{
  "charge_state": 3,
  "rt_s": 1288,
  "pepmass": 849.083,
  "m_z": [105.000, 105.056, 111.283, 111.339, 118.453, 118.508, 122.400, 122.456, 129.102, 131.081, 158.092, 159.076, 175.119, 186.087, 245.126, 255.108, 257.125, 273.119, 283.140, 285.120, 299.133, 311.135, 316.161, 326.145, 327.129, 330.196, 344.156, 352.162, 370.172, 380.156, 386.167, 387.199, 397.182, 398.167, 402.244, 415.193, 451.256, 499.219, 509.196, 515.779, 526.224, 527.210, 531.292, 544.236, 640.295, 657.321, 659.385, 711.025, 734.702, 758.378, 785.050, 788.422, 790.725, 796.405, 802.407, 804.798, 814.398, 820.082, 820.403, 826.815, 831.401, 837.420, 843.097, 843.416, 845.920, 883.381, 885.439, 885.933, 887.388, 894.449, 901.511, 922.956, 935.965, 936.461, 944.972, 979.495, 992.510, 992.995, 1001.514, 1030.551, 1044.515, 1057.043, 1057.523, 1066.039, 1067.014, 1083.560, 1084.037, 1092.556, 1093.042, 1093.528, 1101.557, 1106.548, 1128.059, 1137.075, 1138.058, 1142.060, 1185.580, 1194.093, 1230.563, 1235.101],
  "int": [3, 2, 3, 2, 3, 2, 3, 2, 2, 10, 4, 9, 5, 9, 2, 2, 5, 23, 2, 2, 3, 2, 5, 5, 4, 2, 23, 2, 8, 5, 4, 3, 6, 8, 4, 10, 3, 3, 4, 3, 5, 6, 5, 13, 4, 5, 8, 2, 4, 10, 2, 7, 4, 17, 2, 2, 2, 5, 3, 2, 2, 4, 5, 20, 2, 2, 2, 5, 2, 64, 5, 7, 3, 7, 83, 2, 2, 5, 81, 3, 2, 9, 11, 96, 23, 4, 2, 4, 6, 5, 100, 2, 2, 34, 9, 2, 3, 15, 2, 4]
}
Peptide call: SANAAEITPSRSSNEELEKELNR
Confidence: very likely, 90%
Explained intensity: 83%
From protein: Uncharacterized protein (Amuc_1100, B2UR41)
Residues: 52-74
Taxon: Akkermansia muciniphila
Assigned peaks: 175.119 is y1; 402.244 is y3; 531.292 is y4; 659.385 is y5; 330.196 is y5^2; 788.422 is y6; 901.511 is y7; 451.256 is y7^2; 1030.551 is y8; 515.779 is y8^2; 802.407 is y13^2; 845.920 is y14^2; 894.449 is y15^2; 944.972 is y16^2; 1001.514 is y17^2; 1066.039 is y18^2; 1101.557 is y19^2; 1137.075 is y20^2; 1194.093 is y21^2; 820.082 is y22^3; 159.076 is b2; 273.119 is b3; 344.156 is b4; 415.193 is b5; 544.236 is b6; 657.321 is b7; 758.378 is b8; 1185.580 is b12; 158.092 is y1-NH3; 885.439 is y15-H2O^2; 885.933 is y15-NH3^2; 935.965 is y16-H2O^2; 936.461 is y16-NH3^2; 992.510 is y17-H2O^2; 992.995 is y17-NH3^2; 1057.043 is y18-H2O^2; 1057.523 is y18-NH3^2; 1092.556 is y19-H2O^2; 1093.042 is y19-NH3^2; 1128.059 is y20-H2O^2; 255.108 is b3-H2O; 326.145 is b4-H2O; 327.129 is b4-NH3; 397.182 is b5-H2O; 398.167 is b5-NH3; 526.224 is b6-H2O; 527.210 is b6-NH3; 640.295 is b7-NH3; 837.420 is b9-H2O; 131.081 is a2; 245.126 is a3; 316.161 is a4; 387.199 is a5; 843.416 is precursor-NH3^3; 186.087 is internal AN; 257.125 is internal ANA; 386.167 is internal NAAE

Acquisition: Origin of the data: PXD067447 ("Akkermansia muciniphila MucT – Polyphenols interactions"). Sample from Akkermansia muciniphila ATCC BAA-835. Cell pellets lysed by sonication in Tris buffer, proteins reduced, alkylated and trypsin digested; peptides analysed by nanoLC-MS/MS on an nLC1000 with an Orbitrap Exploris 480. Sample details: strain: MucT (ATCC BAA-835); material: cells; medium: basal medium; treatment: vehicle control; time: 12 h. Peptides were produced with trypsin as the protease. Note that the data were acquired on Orbitrap Exploris 480 with HCD fragmentation.